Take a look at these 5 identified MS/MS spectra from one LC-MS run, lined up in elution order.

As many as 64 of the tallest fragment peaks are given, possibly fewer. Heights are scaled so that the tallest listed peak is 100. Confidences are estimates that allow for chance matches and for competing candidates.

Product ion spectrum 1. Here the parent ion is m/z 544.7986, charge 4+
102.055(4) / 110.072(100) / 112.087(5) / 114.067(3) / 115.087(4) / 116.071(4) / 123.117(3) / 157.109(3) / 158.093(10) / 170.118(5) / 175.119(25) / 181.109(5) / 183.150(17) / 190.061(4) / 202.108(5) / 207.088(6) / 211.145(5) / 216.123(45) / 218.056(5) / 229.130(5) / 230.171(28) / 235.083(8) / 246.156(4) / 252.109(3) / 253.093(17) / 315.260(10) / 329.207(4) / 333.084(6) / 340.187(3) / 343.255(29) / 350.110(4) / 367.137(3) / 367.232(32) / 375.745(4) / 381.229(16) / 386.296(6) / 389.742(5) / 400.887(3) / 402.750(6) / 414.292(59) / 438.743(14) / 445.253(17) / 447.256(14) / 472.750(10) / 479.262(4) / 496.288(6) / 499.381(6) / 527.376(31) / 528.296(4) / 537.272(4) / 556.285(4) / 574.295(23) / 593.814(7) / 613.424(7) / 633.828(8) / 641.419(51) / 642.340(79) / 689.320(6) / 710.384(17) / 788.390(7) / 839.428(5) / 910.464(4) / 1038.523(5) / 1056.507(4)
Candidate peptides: {"(+229.16)-LAINHDPLERVDEAQAR": "99%"}
Modified residues: a TMT 6/10/11-plex tag on the N-terminus | Theoretical neutral mass: 2175.1599 Da | Protein: Myopalladin (Mypn, Q5DTJ9)
Fragment annotation:
102.055(4) <imm(E)> / 110.072(100) <imm(H)> / 112.087(5) <imm(R-NH3)> / 114.067(3) <unassigned> / 115.087(4) <unassigned> / 116.071(4) <unassigned> / 123.117(3) <unassigned> / 157.109(3) <y1-H2O> / 158.093(10) <y1-NH3> / 170.118(5) <unassigned> / 175.119(25) <y1> / 181.109(5) <unassigned> / 183.150(17) <internal PL-CO> / 190.061(4) <unassigned> / 202.108(5) <unassigned> / 207.088(6) <unassigned> / 211.145(5) <internal PL> / 216.123(45) <unassigned> / 218.056(5) <unassigned> / 229.130(5) <y2-NH3> / 230.171(28) <tag ion> / 235.083(8) <unassigned> / 246.156(4) <y2> / 252.109(3) <internal NH> / 253.093(17) <internal HD> / 315.260(10) <a1> / 329.207(4) <unassigned> / 333.084(6) <unassigned> / 340.187(3) <internal PLE> / 343.255(29) <b1> / 350.110(4) <unassigned> / 367.137(3) <internal NHD> / 367.232(32) <unassigned> / 375.745(4) <unassigned> / 381.229(16) <b5-NH3++> / 386.296(6) <a2> / 389.742(5) <b5++> / 400.887(3) <unassigned> / 402.750(6) <unassigned> / 414.292(59) <b2> / 438.743(14) <b6-NH3++> / 445.253(17) <y4> / 447.256(14) <b6++> / 472.750(10) <y8++> / 479.262(4) <unassigned> / 496.288(6) <internal PLER> / 499.381(6) <a3> / 527.376(31) <b3> / 528.296(4) <unassigned> / 537.272(4) <y9++> / 556.285(4) <y5-H2O> / 574.295(23) <y5> / 593.814(7) <y10++> / 613.424(7) <a4> / 633.828(8) <y11-NH3++> / 641.419(51) <b4> / 642.340(79) <y11++> / 689.320(6) <y6> / 710.384(17) <internal PLERVD> / 788.390(7) <y7> / 839.428(5) <unassigned> / 910.464(4) <unassigned> / 1038.523(5) <unassigned> / 1056.507(4) <y9-NH3>

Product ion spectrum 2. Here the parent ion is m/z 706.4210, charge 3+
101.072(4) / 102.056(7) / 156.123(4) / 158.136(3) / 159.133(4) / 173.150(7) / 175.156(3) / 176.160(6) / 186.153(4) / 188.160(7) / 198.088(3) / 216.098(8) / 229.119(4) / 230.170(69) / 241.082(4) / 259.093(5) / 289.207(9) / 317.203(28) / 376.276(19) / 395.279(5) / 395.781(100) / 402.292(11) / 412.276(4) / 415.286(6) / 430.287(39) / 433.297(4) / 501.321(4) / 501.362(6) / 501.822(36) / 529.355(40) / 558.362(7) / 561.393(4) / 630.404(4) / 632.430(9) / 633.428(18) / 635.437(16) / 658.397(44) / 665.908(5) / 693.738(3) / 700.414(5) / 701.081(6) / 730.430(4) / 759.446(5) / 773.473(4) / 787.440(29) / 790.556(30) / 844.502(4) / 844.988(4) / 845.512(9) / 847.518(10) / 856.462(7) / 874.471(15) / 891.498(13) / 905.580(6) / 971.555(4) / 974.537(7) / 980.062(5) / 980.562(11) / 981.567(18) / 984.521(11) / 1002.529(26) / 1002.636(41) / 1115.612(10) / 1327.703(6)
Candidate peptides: {"(+229.16)-SLVEESQLPDGK(+229.16)K(+229.16)": "99%"}
Modified residues: a TMT 6/10/11-plex tag on the N-terminus, a TMT 6/10/11-plex tag on K12 and a TMT 6/10/11-plex tag on K13 | Theoretical neutral mass: 2116.2348 Da | Protein: Titin (Ttn, A2ASS6)
Fragment annotation:
101.072(4) <imm(Q)> / 102.056(7) <imm(E)> / 156.123(4) <unassigned> / 158.136(3) <unassigned> / 159.133(4) <unassigned> / 173.150(7) <unassigned> / 175.156(3) <unassigned> / 176.160(6) <unassigned> / 186.153(4) <unassigned> / 188.160(7) <unassigned> / 198.088(3) <internal SQ-H2O> / 216.098(8) <internal SQ> / 229.119(4) <internal VE> / 230.170(69) <tag ion> / 241.082(4) <internal EE-H2O> / 259.093(5) <internal EE> / 289.207(9) <a1> / 317.203(28) <b1> / 376.276(19) <y1> / 395.279(5) <unassigned> / 395.781(100) <y3++> / 402.292(11) <a2> / 412.276(4) <b2-H2O> / 415.286(6) <internal GK(+229.16)> / 430.287(39) <b2> / 433.297(4) <unassigned> / 501.321(4) <unassigned> / 501.362(6) <a3> / 501.822(36) <y5++> / 529.355(40) <b3> / 558.362(7) <y6++> / 561.393(4) <unassigned> / 630.404(4) <a4> / 632.430(9) <unassigned> / 633.428(18) <unassigned> / 635.437(16) <unassigned> / 658.397(44) <b4> / 665.908(5) <y8++> / 693.738(3) <unassigned> / 700.414(5) <precursor-H2O+++> / 701.081(6) <unassigned> / 730.430(4) <y9++> / 759.446(5) <a5> / 773.473(4) <unassigned> / 787.440(29) <b5> / 790.556(30) <y3> / 844.502(4) <unassigned> / 844.988(4) <unassigned> / 845.512(9) <unassigned> / 847.518(10) <unassigned> / 856.462(7) <b6-H2O> / 874.471(15) <b6> / 891.498(13) <unassigned> / 905.580(6) <y4> / 971.555(4) <unassigned> / 974.537(7) <a7> / 980.062(5) <unassigned> / 980.562(11) <unassigned> / 981.567(18) <unassigned> / 984.521(11) <b7-H2O> / 1002.529(26) <b7> / 1002.636(41) <y5> / 1115.612(10) <b8> / 1327.703(6) <b10>

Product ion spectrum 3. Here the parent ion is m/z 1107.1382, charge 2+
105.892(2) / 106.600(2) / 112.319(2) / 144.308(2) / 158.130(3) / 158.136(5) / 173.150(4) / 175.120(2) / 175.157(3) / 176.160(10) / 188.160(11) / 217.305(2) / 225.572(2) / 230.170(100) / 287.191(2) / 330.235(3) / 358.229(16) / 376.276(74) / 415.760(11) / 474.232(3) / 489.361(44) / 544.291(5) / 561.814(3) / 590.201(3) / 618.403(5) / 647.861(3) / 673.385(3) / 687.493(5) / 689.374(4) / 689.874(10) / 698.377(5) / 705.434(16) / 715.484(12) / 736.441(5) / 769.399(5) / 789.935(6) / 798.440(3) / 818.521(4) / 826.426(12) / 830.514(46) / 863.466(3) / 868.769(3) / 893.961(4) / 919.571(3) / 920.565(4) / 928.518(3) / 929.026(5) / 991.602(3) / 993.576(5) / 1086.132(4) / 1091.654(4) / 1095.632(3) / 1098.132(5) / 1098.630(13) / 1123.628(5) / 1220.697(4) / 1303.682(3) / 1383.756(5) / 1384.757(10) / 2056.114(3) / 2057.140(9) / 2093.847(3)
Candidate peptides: {"(+229.16)-QK(+229.16)DYETATLSEIK(+229.16)": "99%"}
Modified residues: a TMT 6/10/11-plex tag on the N-terminus, a TMT 6/10/11-plex tag on K2 and a TMT 6/10/11-plex tag on K13 | Theoretical neutral mass: 2212.2559 Da | Protein: Alpha-actinin-1 (Actn1, Q7TPR4)
Fragment annotation:
105.892(2) <unassigned> / 106.600(2) <unassigned> / 112.319(2) <unassigned> / 144.308(2) <unassigned> / 158.130(3) <unassigned> / 158.136(5) <unassigned> / 173.150(4) <unassigned> / 175.120(2) <unassigned> / 175.157(3) <unassigned> / 176.160(10) <unassigned> / 188.160(11) <unassigned> / 217.305(2) <unassigned> / 225.572(2) <unassigned> / 230.170(100) <tag ion> / 287.191(2) <unassigned> / 330.235(3) <a1> / 358.229(16) <b1> / 376.276(74) <y1> / 415.760(11) <unassigned> / 474.232(3) <unassigned> / 489.361(44) <y2> / 544.291(5) <unassigned> / 561.814(3) <unassigned> / 590.201(3) <unassigned> / 618.403(5) <y3> / 647.861(3) <b7++> / 673.385(3) <unassigned> / 687.493(5) <a2> / 689.374(4) <b8-H2O++> / 689.874(10) <b8-NH3++> / 698.377(5) <b8++> / 705.434(16) <y4> / 715.484(12) <b2> / 736.441(5) <unassigned> / 769.399(5) <unassigned> / 789.935(6) <b10-NH3++> / 798.440(3) <b10++> / 818.521(4) <y5> / 826.426(12) <unassigned> / 830.514(46) <b3> / 863.466(3) <unassigned> / 868.769(3) <unassigned> / 893.961(4) <unassigned> / 919.571(3) <y6> / 920.565(4) <unassigned> / 928.518(3) <y12++> / 929.026(5) <y12++ isotope> / 991.602(3) <unassigned> / 993.576(5) <b4> / 1086.132(4) <unassigned> / 1091.654(4) <y8> / 1095.632(3) <unassigned> / 1098.132(5) <precursor-H2O++> / 1098.630(13) <precursor-NH3++> / 1123.628(5) <unassigned> / 1220.697(4) <y9> / 1303.682(3) <unassigned> / 1383.756(5) <y10> / 1384.757(10) <unassigned> / 2056.114(3) <unassigned> / 2057.140(9) <unassigned> / 2093.847(3) <unassigned>

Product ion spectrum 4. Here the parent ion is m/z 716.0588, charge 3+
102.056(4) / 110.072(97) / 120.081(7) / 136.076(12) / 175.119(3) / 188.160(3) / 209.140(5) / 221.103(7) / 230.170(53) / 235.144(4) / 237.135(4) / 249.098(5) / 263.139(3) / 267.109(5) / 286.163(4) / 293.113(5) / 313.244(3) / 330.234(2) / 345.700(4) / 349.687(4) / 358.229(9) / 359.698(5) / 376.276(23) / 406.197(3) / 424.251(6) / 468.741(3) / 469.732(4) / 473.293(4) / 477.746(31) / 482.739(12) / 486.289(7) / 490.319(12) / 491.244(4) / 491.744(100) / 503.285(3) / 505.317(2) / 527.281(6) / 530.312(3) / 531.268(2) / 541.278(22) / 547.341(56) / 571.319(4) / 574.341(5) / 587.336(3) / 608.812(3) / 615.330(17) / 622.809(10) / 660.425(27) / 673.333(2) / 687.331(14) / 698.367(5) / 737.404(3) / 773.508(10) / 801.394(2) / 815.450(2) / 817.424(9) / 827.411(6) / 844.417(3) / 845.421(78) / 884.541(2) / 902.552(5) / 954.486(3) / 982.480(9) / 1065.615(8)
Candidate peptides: {"(+229.16)-QQETEHVYELLGNK(+229.16)": "99%"}
Modified residues: a TMT 6/10/11-plex tag on the N-terminus and a TMT 6/10/11-plex tag on K14 | Theoretical neutral mass: 2145.1472 Da | Protein: Myomegalin (Pde4dip, Q80YT7)
Fragment annotation:
102.056(4) <imm(E)> / 110.072(97) <imm(H)> / 120.081(7) <unassigned> / 136.076(12) <imm(Y)> / 175.119(3) <unassigned> / 188.160(3) <unassigned> / 209.140(5) <internal HV-CO> / 221.103(7) <unassigned> / 230.170(53) <tag ion> / 235.144(4) <internal VY-CO> / 237.135(4) <internal HV> / 249.098(5) <internal EH-H2O> / 263.139(3) <internal VY> / 267.109(5) <internal EH> / 286.163(4) <unassigned> / 293.113(5) <internal YE> / 313.244(3) <unassigned> / 330.234(2) <a1> / 345.700(4) <unassigned> / 349.687(4) <unassigned> / 358.229(9) <b1> / 359.698(5) <unassigned> / 376.276(23) <y1> / 406.197(3) <internal YEL> / 424.251(6) <unassigned> / 468.741(3) <unassigned> / 469.732(4) <unassigned> / 473.293(4) <y2-NH3> / 477.746(31) <unassigned> / 482.739(12) <b6-H2O++> / 486.289(7) <b2> / 490.319(12) <y2> / 491.244(4) <unassigned> / 491.744(100) <b6++> / 503.285(3) <unassigned> / 505.317(2) <unassigned> / 527.281(6) <unassigned> / 530.312(3) <y3-NH3> / 531.268(2) <unassigned> / 541.278(22) <b7++> / 547.341(56) <y3> / 571.319(4) <unassigned> / 574.341(5) <unassigned> / 587.336(3) <a3> / 608.812(3) <unassigned> / 615.330(17) <b3> / 622.809(10) <b8++> / 660.425(27) <y4> / 673.333(2) <unassigned> / 687.331(14) <b9++> / 698.367(5) <b4-H2O> / 737.404(3) <unassigned> / 773.508(10) <y5> / 801.394(2) <unassigned> / 815.450(2) <unassigned> / 817.424(9) <a5> / 827.411(6) <b5-H2O> / 844.417(3) <unassigned> / 845.421(78) <b5> / 884.541(2) <y6-H2O> / 902.552(5) <y6> / 954.486(3) <a6> / 982.480(9) <b6> / 1065.615(8) <y7>

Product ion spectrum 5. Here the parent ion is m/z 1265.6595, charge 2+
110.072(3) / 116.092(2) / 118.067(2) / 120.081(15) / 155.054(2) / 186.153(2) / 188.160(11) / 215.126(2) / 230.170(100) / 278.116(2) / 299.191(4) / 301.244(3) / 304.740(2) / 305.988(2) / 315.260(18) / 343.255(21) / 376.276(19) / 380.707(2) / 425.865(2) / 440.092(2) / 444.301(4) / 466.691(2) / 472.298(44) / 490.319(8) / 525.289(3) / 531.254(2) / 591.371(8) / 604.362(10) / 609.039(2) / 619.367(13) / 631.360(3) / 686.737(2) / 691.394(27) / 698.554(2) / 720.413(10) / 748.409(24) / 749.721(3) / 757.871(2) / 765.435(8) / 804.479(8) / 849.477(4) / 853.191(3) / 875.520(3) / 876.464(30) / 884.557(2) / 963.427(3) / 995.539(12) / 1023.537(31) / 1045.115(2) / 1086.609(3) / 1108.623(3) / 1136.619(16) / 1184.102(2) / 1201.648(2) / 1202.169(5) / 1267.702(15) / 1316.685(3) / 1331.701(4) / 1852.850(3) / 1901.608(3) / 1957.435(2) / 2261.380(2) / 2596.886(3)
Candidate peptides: {"(+229.16)-IEFEQFLPM(+15.99)M(+15.99)QAISNNK(+229.16)": "99%"}
Modified residues: a TMT 6/10/11-plex tag on the N-terminus, oxidation on M9, oxidation on M10 and a TMT 6/10/11-plex tag on K17 | Theoretical neutral mass: 2529.3013 Da | Protein: Myosin light chain 1/3, skeletal muscle isoform (Myl1, P05977)
Fragment annotation:
110.072(3) <unassigned> / 116.092(2) <unassigned> / 118.067(2) <unassigned> / 120.081(15) <imm(F)> / 155.054(2) <unassigned> / 186.153(2) <unassigned> / 188.160(11) <unassigned> / 215.126(2) <unassigned> / 230.170(100) <tag ion> / 278.116(2) <unassigned> / 299.191(4) <unassigned> / 301.244(3) <unassigned> / 304.740(2) <unassigned> / 305.988(2) <unassigned> / 315.260(18) <a1> / 343.255(21) <b1> / 376.276(19) <y1> / 380.707(2) <unassigned> / 425.865(2) <unassigned> / 440.092(2) <unassigned> / 444.301(4) <a2> / 466.691(2) <unassigned> / 472.298(44) <b2> / 490.319(8) <y2> / 525.289(3) <unassigned> / 531.254(2) <unassigned> / 591.371(8) <a3> / 604.362(10) <y3> / 609.039(2) <unassigned> / 619.367(13) <b3> / 631.360(3) <unassigned> / 686.737(2) <unassigned> / 691.394(27) <y4> / 698.554(2) <unassigned> / 720.413(10) <a4> / 748.409(24) <b4> / 749.721(3) <unassigned> / 757.871(2) <unassigned> / 765.435(8) <unassigned> / 804.479(8) <y5> / 849.477(4) <unassigned> / 853.191(3) <unassigned> / 875.520(3) <y6> / 876.464(30) <b5> / 884.557(2) <unassigned> / 963.427(3) <unassigned> / 995.539(12) <a6> / 1023.537(31) <b6> / 1045.115(2) <unassigned> / 1086.609(3) <y8-CH4SO> / 1108.623(3) <a7> / 1136.619(16) <b7> / 1184.102(2) <unassigned> / 1201.648(2) <unassigned> / 1202.169(5) <unassigned> / 1267.702(15) <unassigned> / 1316.685(3) <unassigned> / 1331.701(4) <unassigned> / 1852.850(3) <unassigned> / 1901.608(3) <unassigned> / 1957.435(2) <unassigned> / 2261.380(2) <unassigned> / 2596.886(3) <unassigned>

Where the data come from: Sample origin: Mus musculus. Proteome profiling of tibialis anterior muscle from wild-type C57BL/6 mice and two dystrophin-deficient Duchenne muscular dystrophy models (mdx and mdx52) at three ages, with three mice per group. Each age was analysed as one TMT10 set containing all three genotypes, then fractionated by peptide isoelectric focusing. Sample details: strain: C57BL/6 background; material: tibialis anterior muscle; health: mixed: healthy and Duchenne muscular dystrophy models; time: 16 weeks of age; multiplexed genotypes: wild type, mdx, mdx52 (3 mice each); fraction: IEF fraction 65. The enzyme used for digestion was trypsin. Precursors were fragmented using HCD; instrument: Q Exactive.